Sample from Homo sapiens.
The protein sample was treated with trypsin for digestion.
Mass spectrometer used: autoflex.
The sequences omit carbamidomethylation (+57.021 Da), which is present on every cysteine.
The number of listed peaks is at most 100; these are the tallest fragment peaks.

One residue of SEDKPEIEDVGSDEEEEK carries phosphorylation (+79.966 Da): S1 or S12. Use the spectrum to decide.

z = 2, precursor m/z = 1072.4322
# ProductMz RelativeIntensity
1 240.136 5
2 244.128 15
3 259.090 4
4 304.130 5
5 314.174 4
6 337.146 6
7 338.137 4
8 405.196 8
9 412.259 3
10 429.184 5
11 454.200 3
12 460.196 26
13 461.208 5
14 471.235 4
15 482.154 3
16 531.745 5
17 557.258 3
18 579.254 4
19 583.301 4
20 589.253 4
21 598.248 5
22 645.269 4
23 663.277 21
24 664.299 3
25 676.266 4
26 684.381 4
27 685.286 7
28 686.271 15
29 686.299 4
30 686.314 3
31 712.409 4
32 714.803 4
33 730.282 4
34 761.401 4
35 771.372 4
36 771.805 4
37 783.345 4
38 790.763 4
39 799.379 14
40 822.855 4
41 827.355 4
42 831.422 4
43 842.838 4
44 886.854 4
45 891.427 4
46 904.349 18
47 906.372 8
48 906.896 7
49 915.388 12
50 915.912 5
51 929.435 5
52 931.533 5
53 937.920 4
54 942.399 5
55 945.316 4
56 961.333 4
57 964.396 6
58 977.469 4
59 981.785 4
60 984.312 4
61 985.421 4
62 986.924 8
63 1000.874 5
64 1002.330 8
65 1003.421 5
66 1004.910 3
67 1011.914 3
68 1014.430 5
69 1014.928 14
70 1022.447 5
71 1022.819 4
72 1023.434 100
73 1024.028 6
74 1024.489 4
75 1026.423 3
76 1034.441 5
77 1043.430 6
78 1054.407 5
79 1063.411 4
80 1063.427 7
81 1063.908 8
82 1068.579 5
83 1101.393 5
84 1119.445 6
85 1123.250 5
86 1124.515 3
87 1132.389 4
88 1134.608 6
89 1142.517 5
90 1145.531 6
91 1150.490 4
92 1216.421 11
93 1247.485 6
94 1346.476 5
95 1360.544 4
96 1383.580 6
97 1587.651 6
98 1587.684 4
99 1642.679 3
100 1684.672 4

The modification must be on S12, not on S1, to fit b4 at 460.196, b7 at 799.379 and y10 at 1216.421. The site of modification is S12; the peptide is SEDKPEIEDVGS(+79.97)DEEEEK.

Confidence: 0.99
Peak identities: 405.196 (y3), 663.277 (y5), 945.316 (y7), 1002.330 (y8), 1101.393 (y9), 1216.421 (y10), 1684.672 (y14), 842.838 (y14²⁺), 964.396 (y16²⁺), 460.196 (b4), 557.258 (b5), 686.299 (b6), 799.379 (b7), 1142.517 (b10), 645.269 (y5-H2O), 904.349 (y8-H3PO4), 984.312 (y8-H2O), 1003.421 (y9-H3PO4), 1247.485 (y11-H3PO4), 915.388 (y16-H3PO4²⁺), 1026.423 (b9-NH3), 1124.515 (b10-H2O), 1383.580 (b13-H3PO4), 1023.434 (parent-H3PO4²⁺), 1063.427 (parent-H2O²⁺), 1063.908 (parent-NH3²⁺), 244.128 (int(DK)), 259.090 (int(EE))